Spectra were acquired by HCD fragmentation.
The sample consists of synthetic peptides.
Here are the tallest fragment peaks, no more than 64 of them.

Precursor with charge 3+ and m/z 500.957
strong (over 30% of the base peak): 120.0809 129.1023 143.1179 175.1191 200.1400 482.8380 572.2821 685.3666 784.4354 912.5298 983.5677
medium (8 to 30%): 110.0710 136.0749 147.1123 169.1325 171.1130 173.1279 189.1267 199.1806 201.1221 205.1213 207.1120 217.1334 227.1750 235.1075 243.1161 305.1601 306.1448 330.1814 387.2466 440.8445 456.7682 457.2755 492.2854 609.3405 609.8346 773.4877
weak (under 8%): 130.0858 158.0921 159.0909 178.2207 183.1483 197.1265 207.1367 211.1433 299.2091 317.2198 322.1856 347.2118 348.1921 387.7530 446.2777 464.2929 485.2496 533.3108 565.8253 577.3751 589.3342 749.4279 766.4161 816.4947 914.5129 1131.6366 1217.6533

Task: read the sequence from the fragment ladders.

The precursor is at m/z 500.957, its charge is 3+, and its neutral mass is 1499.849 Da.

The y ions, taken from the C-terminus, build up from water plus a proton (19.018):
y1 175.1191: +156.1013 = R
y2 322.1856: +147.0665 = F
y3 485.2496: +163.0640 = Y
y4 572.2821: +87.0325 = S
y5 685.3666: +113.0845 = L/I
y6 784.4354: +99.0688 = V
y7 912.5298: +128.0944 = K
y8 983.5677: +71.0379 = A
Gap between the last y ion and the whole peptide (MH+): 517.29 = an unresolved gap

b series, reading in from the N-terminus, initial value a proton (1.007):
b2 171.1130: +170.1057 = a gap that fits A + V, or G + L/I (order open)
b? 589.3342: +418.2212 = an unresolved gap
b? 816.4947: +227.1605 = a gap that fits K + V (order open)

Across the two ladders, b 171.1130 to the complement of y 983.5677: 347.18 = an unresolved gap

What the steps support is [gap 170.1057][gap 347.18]AKVLSYFR; they leave the rest open. L stands for leucine or isoleucine, which have the same mass.

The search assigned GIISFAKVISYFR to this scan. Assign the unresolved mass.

170.1057 = GI (calculated 170.106)
347.18 = ISF (calculated 347.185)
Calculated mass 1499.850 Da; observed 1499.849 Da.

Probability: 99%
Fragment ions:
y1: 175.1191
y2: 322.1856
y3: 485.2496
y4: 572.2821
y5: 685.3666
y6: 784.4354
y7: 912.5298
y7²⁺: 456.7682
y8: 983.5677
y8²⁺: 492.2854
y9²⁺: 565.8253
y10²⁺: 609.3405
b2: 171.1130
b6: 589.3342
b8: 816.4947
y1-NH3: 158.0921
y2-NH3: 305.1601
a2: 143.1179
int(IS-CO): 173.1279
int(II-CO): 199.1806
int(AK): 200.1400
int(IS): 201.1221
int(SF-CO): 207.1120
int(II): 227.1750
int(SF): 235.1075
int(AKV): 299.2091
int(SFA): 306.1448
int(ISF-H2O): 330.1814
int(ISF): 348.1921
int(FAKV): 446.2777
immonium F: 120.0809
immonium Y: 136.0749